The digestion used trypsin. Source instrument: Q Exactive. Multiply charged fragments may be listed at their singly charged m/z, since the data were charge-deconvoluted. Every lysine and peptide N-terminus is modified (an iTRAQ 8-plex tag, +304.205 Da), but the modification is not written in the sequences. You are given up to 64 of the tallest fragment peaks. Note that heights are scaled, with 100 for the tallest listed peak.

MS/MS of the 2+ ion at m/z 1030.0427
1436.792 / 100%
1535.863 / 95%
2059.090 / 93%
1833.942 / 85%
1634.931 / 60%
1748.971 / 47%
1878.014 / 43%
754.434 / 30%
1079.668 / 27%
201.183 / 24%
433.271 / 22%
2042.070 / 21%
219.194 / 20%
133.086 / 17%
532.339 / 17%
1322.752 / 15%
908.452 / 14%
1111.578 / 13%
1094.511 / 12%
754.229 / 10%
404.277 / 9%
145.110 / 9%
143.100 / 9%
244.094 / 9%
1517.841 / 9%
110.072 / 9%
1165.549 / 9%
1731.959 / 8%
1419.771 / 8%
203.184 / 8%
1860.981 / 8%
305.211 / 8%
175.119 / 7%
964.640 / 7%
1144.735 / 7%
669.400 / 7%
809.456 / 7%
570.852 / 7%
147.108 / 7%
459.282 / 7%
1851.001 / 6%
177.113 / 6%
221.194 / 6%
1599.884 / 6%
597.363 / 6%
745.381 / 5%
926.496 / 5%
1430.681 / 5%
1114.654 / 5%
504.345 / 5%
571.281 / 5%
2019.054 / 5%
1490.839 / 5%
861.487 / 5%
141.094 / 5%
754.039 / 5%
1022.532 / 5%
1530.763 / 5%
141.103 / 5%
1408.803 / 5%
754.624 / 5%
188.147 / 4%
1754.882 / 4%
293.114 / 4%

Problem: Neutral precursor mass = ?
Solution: Computed: 2058.071 Da. Method: (m/z − 1.00728) × 2.

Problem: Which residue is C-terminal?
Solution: Y (tyrosine).

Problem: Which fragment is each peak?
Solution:
m/z 1436.792: b7
m/z 1535.863: b8
m/z 2059.090: precursor
m/z 1634.931: b9
m/z 1748.971: b10
m/z 1878.014: b11
m/z 1079.668: b4
m/z 433.271: b1
m/z 532.339: b2
m/z 1322.752: b6
m/z 244.094: int NE
m/z 1517.841: b8-H2O
m/z 1731.959: b10-NH3
m/z 1419.771: b7-NH3
m/z 1860.981: b11-NH3
m/z 305.211: tag ion
m/z 964.640: b3
m/z 809.456: b9-NH3²⁺
m/z 504.345: a2
m/z 1408.803: a7
m/z 293.114: y2-H2O

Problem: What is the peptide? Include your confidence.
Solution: QVKDNENVVNEY (confidence 99%)

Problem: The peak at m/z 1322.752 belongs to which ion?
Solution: What appears at m/z 1322.752 is b6, namely the first 6 residues (QVKDNE), charge 1+.